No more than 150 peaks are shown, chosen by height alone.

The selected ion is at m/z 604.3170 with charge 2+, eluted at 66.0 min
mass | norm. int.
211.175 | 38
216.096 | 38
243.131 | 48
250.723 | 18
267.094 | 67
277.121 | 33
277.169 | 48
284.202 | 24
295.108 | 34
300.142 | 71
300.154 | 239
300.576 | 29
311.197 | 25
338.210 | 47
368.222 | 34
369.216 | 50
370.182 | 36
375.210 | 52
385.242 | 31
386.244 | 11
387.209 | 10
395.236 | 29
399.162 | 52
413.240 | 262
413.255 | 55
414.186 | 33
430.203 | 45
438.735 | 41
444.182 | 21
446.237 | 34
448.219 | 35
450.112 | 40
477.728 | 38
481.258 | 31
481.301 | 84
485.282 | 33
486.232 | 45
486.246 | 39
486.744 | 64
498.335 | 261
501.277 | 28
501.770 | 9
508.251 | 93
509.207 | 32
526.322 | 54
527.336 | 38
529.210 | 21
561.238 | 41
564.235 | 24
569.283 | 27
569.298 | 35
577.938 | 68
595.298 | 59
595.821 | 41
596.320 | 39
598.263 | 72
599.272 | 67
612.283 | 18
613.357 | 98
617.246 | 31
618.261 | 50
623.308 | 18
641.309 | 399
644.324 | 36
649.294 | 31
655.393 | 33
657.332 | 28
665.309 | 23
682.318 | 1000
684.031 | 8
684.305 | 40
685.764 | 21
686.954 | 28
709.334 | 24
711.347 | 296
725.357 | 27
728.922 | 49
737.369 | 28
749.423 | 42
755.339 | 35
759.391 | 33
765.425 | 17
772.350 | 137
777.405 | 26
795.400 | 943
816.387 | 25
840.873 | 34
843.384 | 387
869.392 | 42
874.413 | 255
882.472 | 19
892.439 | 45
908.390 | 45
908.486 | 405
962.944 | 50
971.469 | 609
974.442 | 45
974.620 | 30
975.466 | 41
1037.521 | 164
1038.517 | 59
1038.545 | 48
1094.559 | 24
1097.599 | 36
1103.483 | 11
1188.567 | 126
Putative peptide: GLEILSSGFER
Confidence: 0.99
Chemical formula: C53H86N14O18
Calculated mass: 1206.6245 Da
Precursor mass error: -4.1 ppm
Share of listed intensity explained: 38%
Source protein: Probable transcriptional regulatory protein Fjoh_2560 (Fjoh_2560, A5FGS7)
Position in protein: 188-198
Organism: Flavobacterium johnsoniae
Order taken from the database: G1-L2, G8-R11
Peak assignments:
300.154  b3
385.242  a4
386.244  a4 iso1
395.236  b4-18
413.240  b4
446.237  y8-17^2
508.251  y4
526.322  b5
613.357  b6
682.318  y6
795.400  y7
908.486  y8
1037.521  y9
1038.517  y9 iso1
Another precursor seems to contribute: KWDPNMAPYIYMER (3+, m/z 605.28): y4 598.263, b5 641.309, y5 711.347, b6 772.350, b7 843.384, y6 874.413, y7 971.469

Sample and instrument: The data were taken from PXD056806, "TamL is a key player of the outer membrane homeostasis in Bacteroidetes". Sample from Flavobacterium johnsoniae. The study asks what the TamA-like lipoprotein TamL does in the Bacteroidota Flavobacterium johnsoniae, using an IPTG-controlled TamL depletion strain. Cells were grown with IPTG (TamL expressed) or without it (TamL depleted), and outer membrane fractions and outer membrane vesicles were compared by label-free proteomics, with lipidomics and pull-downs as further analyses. Sample details: medium: CYE medium. Digestion protease: trypsin. Instrument | timsTOF Pro.